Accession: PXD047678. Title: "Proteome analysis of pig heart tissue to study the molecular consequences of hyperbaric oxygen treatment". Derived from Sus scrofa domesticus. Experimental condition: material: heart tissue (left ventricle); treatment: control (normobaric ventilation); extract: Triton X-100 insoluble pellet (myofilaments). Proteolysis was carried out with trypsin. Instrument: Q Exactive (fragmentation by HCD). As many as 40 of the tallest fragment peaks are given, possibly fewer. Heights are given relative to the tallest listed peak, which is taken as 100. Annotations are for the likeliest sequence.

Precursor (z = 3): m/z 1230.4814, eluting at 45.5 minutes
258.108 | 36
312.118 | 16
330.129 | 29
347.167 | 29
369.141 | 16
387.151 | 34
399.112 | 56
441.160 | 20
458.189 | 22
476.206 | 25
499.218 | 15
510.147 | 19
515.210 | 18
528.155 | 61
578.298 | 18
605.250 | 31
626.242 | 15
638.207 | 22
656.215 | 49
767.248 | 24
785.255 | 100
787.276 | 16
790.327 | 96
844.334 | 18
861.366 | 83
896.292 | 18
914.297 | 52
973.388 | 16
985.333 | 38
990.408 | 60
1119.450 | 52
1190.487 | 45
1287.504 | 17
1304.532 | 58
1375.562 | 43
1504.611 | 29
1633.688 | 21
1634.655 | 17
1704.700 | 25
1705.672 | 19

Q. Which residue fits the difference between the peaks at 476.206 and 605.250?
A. They sit 129.044 apart, and that matches glutamate (E) (residue mass 129.043).

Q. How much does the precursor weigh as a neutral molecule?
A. 3688.422 Da, where the mass equals 3 times (m/z − 1.00728).

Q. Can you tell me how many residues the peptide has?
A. Residue count: 35.

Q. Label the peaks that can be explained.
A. 785.255 -> b7 | 790.327 -> y7 | 861.366 -> y8 | 528.155 -> b5 | 990.408 -> y9 | 1304.532 -> y12 | 399.112 -> b4 | 914.297 -> b8 | 1119.450 -> y10 | 656.215 -> b6 | 1190.487 -> y11 | 1375.562 -> y13 | 985.333 -> b9 | 258.108 -> internal-EQ | 387.151 -> y7-NH3++ | 605.250 -> y5 | 1504.611 -> y14 | 330.129 -> internal-EEA | 347.167 -> y3 | 476.206 -> y4 | 1704.700 -> y16 | 767.248 -> b7-H2O | 458.189 -> internal-QEEA | 638.207 -> b6-H2O | 510.147 -> b5-H2O | 844.334 -> y8-NH3 | 896.292 -> b8-H2O | 1287.504 -> y12-NH3 | 312.118 -> internal-EEA-H2O | 973.388 -> y9-NH3

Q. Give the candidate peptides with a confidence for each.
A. {"[Gln->pyro-Glu]-QDGDEQEEAVEEEAGGEAEAEEANAEEAGQEEDGR": "99%"}

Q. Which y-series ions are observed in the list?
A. y3, y4, y5, y7, y8, y9, y10, y11, y12, y13, y14 and y16.

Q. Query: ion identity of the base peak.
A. What appears at m/z 785.255 is b7, namely the first 7 residues (QDGDEQE), charge 1+.

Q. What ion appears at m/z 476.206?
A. m/z 476.206 is labelled y4, which refers to the last 4 residues (EDGR), charge 1+.

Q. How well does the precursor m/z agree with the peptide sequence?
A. Theory gives m/z 1230.4794; the error is then +1.6 ppm.